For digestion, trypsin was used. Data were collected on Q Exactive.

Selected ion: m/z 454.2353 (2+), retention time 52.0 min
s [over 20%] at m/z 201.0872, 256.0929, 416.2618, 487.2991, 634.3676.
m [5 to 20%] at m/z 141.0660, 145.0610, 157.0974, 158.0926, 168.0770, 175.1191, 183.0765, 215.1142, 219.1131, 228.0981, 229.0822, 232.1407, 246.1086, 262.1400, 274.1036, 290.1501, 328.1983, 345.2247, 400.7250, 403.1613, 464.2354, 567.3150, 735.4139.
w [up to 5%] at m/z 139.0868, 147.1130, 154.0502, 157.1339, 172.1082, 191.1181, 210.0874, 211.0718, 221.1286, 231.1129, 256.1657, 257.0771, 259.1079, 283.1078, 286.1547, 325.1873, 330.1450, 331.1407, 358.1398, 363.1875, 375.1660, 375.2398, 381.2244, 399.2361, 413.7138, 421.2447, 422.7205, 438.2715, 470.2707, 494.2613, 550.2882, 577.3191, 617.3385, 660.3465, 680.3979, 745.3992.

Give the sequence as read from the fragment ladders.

Precursor: m/z 454.2353; charge: 2+; neutral mass: 906.456 Da.

From the C-terminus, the y series, with water plus one proton (19.018) as its origin:
y1 175.1191: +156.1013 = R
y2 232.1407: +57.0216 = G
y3 345.2247: +113.0840 = L/I
y4 416.2618: +71.0371 = A
y5 487.2991: +71.0373 = A
y6 634.3676: +147.0685 = F
y7 735.4139: +101.0463 = T
From the end of the y ladder to the whole peptide (MH+): 172.05 = D with the terminal +57.02

Sequence matched: [+57.0215]-DTFAALGR (theoretical mass 906.456 Da). The mass differences alone cannot distinguish L from I.

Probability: 85%
Interpreted peaks: 175.1191 y1 +R; 232.1407 y2 +G; 345.2247 y3 +L; 416.2618 y4 +A; 487.2991 y5 +A; 634.3676 y6 +F; 735.4139 y7 +T; 274.1036 b2 +[+57.0215]-DT; 158.0926 y1-NH3; 215.1142 y2-NH3; 328.1983 y3-NH3; 399.2361 y4-NH3; 470.2707 y5-NH3; 617.3385 y6-NH3; 256.0929 b2-H2O; 403.1613 b3-H2O; 145.0610 a1; 246.1086 a2; 191.1181 int(FA-CO); 219.1131 int(FA); 256.1657 int(AAL); 290.1501 int(FAA)